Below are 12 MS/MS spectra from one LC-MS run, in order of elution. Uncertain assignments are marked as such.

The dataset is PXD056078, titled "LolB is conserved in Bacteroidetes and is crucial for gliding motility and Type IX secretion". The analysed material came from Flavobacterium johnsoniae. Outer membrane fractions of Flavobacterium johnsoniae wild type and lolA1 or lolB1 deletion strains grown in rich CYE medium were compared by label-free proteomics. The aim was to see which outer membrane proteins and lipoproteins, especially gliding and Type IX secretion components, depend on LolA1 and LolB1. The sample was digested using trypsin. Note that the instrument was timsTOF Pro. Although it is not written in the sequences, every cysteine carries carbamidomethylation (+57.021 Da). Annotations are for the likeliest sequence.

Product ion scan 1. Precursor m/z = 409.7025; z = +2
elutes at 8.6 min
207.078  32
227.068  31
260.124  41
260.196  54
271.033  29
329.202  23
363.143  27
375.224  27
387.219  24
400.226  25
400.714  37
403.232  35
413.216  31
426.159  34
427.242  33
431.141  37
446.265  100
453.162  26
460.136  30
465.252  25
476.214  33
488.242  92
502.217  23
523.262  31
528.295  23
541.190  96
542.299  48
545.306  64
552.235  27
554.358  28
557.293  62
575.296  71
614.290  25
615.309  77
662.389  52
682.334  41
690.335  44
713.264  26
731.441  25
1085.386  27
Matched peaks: y2 +IK at 260.196 | y3 +D at 375.224 | y4 +A at 446.265 | y5 +E at 575.296 | y6 +D at 690.335 | y5-H2O at 557.293 | b2-NH3 at 227.068 | b4-H2O at 426.159 | b5-H2O at 541.190 | int(DEAD) at 431.141
Proposed peptides:
  QDEADIK [0.90]
Precursor mass error: +10.6 ppm | Backbone bonds with an ion: 5 of 6

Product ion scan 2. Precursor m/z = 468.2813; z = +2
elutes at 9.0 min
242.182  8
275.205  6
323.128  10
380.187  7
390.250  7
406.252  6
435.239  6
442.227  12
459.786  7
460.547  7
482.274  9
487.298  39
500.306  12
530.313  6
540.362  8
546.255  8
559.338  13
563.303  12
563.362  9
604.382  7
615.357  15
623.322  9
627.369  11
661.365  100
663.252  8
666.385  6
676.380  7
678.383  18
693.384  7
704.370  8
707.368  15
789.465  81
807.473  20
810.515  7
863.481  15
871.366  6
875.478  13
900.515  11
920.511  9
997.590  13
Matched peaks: no assignments
Proposed peptides: no peptide assigned

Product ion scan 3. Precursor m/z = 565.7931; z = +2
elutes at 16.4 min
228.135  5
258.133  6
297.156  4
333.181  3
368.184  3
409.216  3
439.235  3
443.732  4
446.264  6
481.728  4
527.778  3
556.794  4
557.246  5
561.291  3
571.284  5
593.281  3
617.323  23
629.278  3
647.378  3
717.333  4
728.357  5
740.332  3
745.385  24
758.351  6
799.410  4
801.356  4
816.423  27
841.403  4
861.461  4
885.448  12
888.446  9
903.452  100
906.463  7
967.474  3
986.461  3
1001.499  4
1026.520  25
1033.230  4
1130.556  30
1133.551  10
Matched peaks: no assignments
Proposed peptides: no reliable match

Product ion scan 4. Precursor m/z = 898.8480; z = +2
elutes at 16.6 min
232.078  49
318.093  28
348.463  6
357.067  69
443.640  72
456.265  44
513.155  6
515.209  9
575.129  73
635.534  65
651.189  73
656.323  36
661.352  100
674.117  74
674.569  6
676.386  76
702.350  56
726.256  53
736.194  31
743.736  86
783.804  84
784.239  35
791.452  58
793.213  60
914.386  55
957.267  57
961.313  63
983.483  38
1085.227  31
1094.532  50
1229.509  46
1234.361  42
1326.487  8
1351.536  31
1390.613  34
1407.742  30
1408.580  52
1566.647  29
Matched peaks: no assignments
Proposed peptides: no confident match

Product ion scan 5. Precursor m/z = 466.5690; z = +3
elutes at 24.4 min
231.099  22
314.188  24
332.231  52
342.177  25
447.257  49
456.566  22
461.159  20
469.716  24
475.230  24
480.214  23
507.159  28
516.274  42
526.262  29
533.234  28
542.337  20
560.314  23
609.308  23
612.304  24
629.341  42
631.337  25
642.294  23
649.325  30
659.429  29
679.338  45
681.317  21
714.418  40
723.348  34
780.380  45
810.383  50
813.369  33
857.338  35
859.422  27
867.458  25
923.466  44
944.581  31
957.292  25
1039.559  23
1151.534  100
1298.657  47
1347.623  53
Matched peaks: no assignments
Proposed peptides: unassigned

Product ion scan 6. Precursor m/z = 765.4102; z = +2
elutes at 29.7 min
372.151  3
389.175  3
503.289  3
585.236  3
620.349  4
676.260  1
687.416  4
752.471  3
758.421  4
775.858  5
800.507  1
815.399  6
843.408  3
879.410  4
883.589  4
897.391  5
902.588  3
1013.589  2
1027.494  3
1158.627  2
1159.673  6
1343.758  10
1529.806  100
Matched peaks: y12 at 1343.758 | b4 at 372.151 | b10 at 1027.494 | y9-NH3 at 1013.589 | b9-NH3 at 897.391
Proposed peptides:
  GENAQETLALIKDK [0.60]

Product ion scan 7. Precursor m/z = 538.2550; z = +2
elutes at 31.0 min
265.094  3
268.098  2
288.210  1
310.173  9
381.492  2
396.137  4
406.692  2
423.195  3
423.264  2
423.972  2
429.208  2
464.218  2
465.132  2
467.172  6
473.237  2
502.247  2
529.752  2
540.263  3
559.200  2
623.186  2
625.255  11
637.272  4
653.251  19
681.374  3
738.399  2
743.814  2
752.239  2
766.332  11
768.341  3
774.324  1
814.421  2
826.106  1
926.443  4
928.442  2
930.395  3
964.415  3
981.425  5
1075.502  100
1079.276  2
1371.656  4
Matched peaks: no assignments
Proposed peptides: unidentified

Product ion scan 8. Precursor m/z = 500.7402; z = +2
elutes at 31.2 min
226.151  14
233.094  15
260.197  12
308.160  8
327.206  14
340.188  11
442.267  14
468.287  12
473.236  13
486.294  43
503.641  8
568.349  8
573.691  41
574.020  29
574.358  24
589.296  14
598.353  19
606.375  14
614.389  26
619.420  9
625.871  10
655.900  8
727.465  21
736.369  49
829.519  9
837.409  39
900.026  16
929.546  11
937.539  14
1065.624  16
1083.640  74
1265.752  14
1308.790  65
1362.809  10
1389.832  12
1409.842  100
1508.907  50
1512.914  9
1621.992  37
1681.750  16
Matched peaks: y5 at 589.296 | y6 +F at 736.369 | y7 +T at 837.409
Proposed peptides:
  YTFDDLAR [0.75]
Looks chimeric with: YNPLVTPKPGTTLKPELK [z=4] - y2 at 260.197 | y4 at 486.294 | y5 at 614.389 | y10 at 1083.640 | y12 at 1308.790 | y13 at 1409.842 | y14 at 1508.907 | y15 at 1621.992

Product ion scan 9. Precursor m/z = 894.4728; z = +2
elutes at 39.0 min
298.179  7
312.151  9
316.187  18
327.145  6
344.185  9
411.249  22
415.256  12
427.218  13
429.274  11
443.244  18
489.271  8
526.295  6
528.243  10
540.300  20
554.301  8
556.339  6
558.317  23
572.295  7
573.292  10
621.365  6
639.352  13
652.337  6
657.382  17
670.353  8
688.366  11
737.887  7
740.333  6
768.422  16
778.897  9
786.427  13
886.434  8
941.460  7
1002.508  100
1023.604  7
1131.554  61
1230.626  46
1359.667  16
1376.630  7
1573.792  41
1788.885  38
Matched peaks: y13 at 1573.792 | b3 +TIE at 344.185 | b4 +V at 443.244 | y13-NH3²⁺ at 778.897 | b5-H2O at 526.295 | a3 at 316.187 | a4 at 415.256
Proposed peptides:
  TIEVTMGRIYDYKAK [0.40]

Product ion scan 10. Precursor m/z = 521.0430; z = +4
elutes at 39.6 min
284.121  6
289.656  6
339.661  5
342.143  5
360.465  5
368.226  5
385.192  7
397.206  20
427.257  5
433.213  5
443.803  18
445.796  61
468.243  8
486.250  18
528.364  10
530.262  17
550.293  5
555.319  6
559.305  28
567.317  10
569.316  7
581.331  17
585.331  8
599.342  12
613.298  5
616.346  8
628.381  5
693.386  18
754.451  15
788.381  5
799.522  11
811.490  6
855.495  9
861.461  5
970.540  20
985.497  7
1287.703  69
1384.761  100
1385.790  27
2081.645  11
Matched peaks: no assignments
Proposed peptides: none found
Part of the spectrum fits: IAELTAVPGIFDTPEKPKR [z=4] - b4 at 427.257 | y4 at 528.364 | b6 at 599.342 | y11 at 1287.703 | y12 at 1384.761

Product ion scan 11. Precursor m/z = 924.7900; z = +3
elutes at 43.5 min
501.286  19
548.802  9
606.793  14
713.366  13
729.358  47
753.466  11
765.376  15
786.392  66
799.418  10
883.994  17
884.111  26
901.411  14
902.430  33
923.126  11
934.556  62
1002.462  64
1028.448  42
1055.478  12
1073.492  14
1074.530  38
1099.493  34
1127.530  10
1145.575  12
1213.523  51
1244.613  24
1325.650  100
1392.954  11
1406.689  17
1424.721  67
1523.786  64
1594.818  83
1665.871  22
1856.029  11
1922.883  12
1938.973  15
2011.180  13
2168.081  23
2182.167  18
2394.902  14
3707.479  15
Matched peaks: no assignments
Proposed peptides: no confident match

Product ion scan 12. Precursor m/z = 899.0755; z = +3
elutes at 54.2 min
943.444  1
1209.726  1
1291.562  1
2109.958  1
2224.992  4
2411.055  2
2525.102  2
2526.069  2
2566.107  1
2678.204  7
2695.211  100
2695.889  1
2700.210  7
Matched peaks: no assignments
Proposed peptides: not identified